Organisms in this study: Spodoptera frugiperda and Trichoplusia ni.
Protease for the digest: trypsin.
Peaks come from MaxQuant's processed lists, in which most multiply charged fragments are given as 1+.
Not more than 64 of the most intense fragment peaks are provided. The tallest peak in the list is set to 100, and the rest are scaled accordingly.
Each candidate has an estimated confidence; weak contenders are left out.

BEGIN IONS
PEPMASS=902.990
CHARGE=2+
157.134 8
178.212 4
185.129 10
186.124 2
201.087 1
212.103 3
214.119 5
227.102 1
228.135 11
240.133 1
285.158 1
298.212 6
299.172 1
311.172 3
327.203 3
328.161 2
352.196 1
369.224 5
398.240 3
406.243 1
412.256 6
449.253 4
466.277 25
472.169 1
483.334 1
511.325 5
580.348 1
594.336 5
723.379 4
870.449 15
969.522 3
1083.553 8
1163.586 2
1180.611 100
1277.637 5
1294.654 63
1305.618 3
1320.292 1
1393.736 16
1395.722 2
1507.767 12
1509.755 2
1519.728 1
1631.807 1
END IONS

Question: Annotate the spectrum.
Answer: y(3) 369.224 | y(4) 466.277 | y(5) 594.336 | y(6) 723.379 | y(7) 870.449 | y(8) 969.522 | y(9) 1083.553 | y(10) 1180.611 | y(11) 1294.654 | y(12) 1393.736 | y(13) 1507.767 | b(2) 185.129 | b(3) 298.212 | b(4) 412.256 | b(5) 511.325 | y(3)-17 352.196 | y(4)-17 449.253 | y(10)-17 1163.586 | y(11)-17 1277.637 | a(2) 157.134 | internal-NV-28 186.124 | internal-NP 212.103 | internal-NV 214.119 | internal-IN 228.135 | internal-VNP 311.172 | internal-INV 327.203 | internal-NVN 328.161

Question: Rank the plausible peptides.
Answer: AIINVNPNVFEQPPPR 0.99

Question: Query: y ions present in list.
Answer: y3, y4, y5, y6, y7, y8, y9, y10, y11, y12 and y13.

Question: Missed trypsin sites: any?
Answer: Count: 0.

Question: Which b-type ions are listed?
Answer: b2, b3, b4 and b5.

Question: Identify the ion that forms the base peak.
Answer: Ion: y(10). m/z: 1180.611. Corresponds to the last 10 residues (PNVFEQPPPR), charge 1+.